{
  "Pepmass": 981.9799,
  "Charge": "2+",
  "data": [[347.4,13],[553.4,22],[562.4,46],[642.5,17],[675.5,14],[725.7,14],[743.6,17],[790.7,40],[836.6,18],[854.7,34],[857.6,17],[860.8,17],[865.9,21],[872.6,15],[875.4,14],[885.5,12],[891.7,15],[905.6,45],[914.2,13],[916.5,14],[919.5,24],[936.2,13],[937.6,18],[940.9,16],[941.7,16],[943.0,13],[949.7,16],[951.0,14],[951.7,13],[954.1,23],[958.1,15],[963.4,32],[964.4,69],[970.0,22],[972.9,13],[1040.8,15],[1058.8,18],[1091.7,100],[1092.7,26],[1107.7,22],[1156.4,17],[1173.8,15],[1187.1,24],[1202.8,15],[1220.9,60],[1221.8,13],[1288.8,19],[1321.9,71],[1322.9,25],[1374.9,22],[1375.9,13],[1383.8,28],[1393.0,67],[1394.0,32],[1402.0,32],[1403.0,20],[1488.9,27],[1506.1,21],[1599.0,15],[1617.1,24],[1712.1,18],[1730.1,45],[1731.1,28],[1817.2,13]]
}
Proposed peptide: DVAATLATEDADDLSQISK - 0.99
Chemical formula: C81H135N21O35
Monoisotopic mass: 1961.9429 Da
Precursor error: +1.2 ppm
Matched intensity: 67%
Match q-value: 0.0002
Marked peaks: 347.4 y3; 553.4 b6-H2O; 562.4 y5; 642.5 b7; 675.5 y6; 725.7 b8-H2O; 743.6 b8; 790.7 y7; 854.7 b9-H2O; 872.6 b9; 905.6 y8; 1040.8 b11-H2O; 1058.8 b11; 1091.7 y10; 1092.7 y10 isotope; 1173.8 b12; 1202.8 y11-H2O; 1220.9 y11; 1221.8 y11 isotope; 1288.8 b13; 1321.9 y12; 1322.9 y12 isotope; 1374.9 y13-H2O; 1375.9 y13-H2O isotope; 1383.8 b14-H2O; 1393.0 y13; 1394.0 y13 isotope; 1402.0 b14; 1403.0 b14 isotope; 1488.9 b15; 1506.1 y14; 1599.0 b16-H2O; 1617.1 b16; 1712.1 b17-H2O; 1730.1 b17; 1731.1 b17 isotope; 1817.2 b18

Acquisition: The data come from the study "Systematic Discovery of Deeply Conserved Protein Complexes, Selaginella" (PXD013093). The sample derives from Selaginella moellendorffii. The digesting enzyme was trypsin. Run on Orbitrap Fusion Lumos. MS2 resolution: low (0.5 m/z tolerance).